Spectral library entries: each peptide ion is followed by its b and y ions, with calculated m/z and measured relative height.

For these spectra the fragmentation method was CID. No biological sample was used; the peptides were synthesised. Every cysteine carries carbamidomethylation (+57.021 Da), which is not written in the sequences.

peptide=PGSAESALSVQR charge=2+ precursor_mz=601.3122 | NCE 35
1104.564/0.14 y11 | 1047.543/0.19 y10 | 1027.505/0.04 b11 | 960.511/0.15 y9 | 899.447/0.02 b10 | 889.474/0.52 y8 |
800.378/0.05 b9 | 760.431/1.00 y7 | 713.346/0.23 b8 | 673.399/0.41 y6 | 552.786/0.01 y11++ | 529.225/0.09 b6 |
524.275/0.01 y10++ | 489.278/0.73 y4 | 480.759/0.01 y9++ | 445.241/0.01 y8++ | 442.193/0.33 b5 | 402.246/0.17 y3 |
337.203/0.01 y6++ | 313.151/0.12 b4 | 303.178/0.11 y2 | 242.114/0.13 b3 | 175.119/0.04 y1

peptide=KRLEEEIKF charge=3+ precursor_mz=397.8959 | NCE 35
907.477/0.01 y7 | 898.499/0.17 b7 | 794.393/0.01 y6 | 785.415/0.04 b6 | 665.350/0.10 y5 | 656.373/0.02 b5 |
536.308/0.14 y4 | 532.293/0.21 y8++ | 527.330/0.03 b4 | 513.801/1.00 b8++ | 454.242/0.04 y7++ | 449.753/0.14 b7++ |
407.265/0.19 y3 | 398.287/0.01 b3 | 393.211/0.02 b6++ | 333.179/0.01 y5++ | 328.690/0.05 b5++ | 294.181/0.14 y2 |
285.203/0.02 b2 | 264.169/0.03 b4++ | 204.136/0.01 y3++ | 166.086/0.53 y1 | 143.105/0.01 b2++

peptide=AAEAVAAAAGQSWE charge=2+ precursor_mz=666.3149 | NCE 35
1189.548/0.01 y12 | 1184.569/0.39 b13 | 1060.506/0.10 y11 | 998.490/0.18 b12 | 989.469/0.08 y10 | 911.458/0.21 b11 |
890.400/0.81 y9 | 819.363/0.41 y8 | 783.400/0.22 b10 | 748.326/0.83 y7 | 726.378/0.50 b9 | 677.289/0.47 y6 |
655.341/0.53 b8 | 606.252/0.38 y5 | 584.304/1.00 b7 | 549.230/0.12 y4 | 513.267/0.33 b6 | 442.230/0.46 b5 |
421.172/0.14 y3 | 343.161/0.15 b4 | 334.140/0.07 y2 | 272.124/0.05 b3

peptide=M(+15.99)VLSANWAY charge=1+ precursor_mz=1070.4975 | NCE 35
923.462/0.01 y8 | 889.424/1.00 b8 | 824.394/0.23 y7 | 818.387/0.90 b7 | 711.310/0.15 y6 | 632.307/0.19 b6 |
624.278/0.04 y5 | 553.241/0.05 y4 | 518.264/0.06 b5 | 447.227/0.03 b4 | 439.198/0.02 y3 | 360.195/0.08 b3

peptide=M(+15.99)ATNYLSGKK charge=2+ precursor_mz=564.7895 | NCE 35
982.466/0.28 b9 | 981.536/0.17 y9 | 910.499/1.00 y8 | 854.371/0.03 b8 | 809.452/0.71 y7 | 797.350/0.06 b7 |
710.318/0.13 b6 | 695.409/0.41 y6 | 597.234/0.20 b5 | 491.737/0.10 b9++ | 491.272/0.10 y9++ | 455.753/0.26 y8++ |
434.170/0.08 b4 | 419.261/0.52 y4 | 405.229/0.07 y7++ | 348.208/0.01 y6++ | 332.229/0.16 y3 | 320.127/0.09 b3 |
275.208/0.03 y2 | 219.080/0.43 b2

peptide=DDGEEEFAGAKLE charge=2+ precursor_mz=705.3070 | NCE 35
1262.554/0.33 b12 | 1179.553/0.05 y11 | 1149.469/0.82 b11 | 1122.531/0.02 y10 | 1021.375/1.00 b10 | 993.489/0.26 y9 |
950.337/0.10 b9 | 893.316/0.51 b8 | 864.446/0.19 y8 | 822.279/0.36 b7 | 735.404/0.27 y7 | 675.210/0.20 b6 |
647.794/0.06 y12++ | 631.780/0.79 b12++ | 590.280/0.20 y11++ | 588.335/0.45 y6 | 575.238/0.19 b11++ | 546.168/0.13 b5 |
517.298/0.61 y5 | 497.248/0.01 y9++ | 460.277/0.11 y4 | 417.125/0.08 b4 | 389.239/0.78 y3 | 368.205/0.01 y7++ |
288.083/0.03 b3 | 261.145/0.35 y2 | 231.061/0.03 b2

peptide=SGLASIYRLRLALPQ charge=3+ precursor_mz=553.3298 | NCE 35
848.462/0.01 b8 | 810.520/0.01 y7 | 785.975/0.02 y14++ | 757.464/0.05 y13++ | 756.456/0.05 b14++ | 707.930/1.00 b13++ |
700.922/0.13 y12++ | 697.436/0.01 y6 | 692.361/0.03 b7 | 665.404/0.20 y11++ | 651.388/0.35 b12++ | 621.888/0.05 y10++ |
615.870/0.01 b11++ | 565.346/0.05 y9++ | 559.327/0.01 b10++ | 529.298/0.01 b6 | 481.277/0.01 b9++ | 428.250/0.01 y4 |
424.735/0.01 b8++ | 416.214/0.01 b5 | 357.213/0.07 y3 | 349.221/0.01 y6++ | 329.182/0.01 b4 | 258.145/0.02 b3 |
244.129/0.25 y2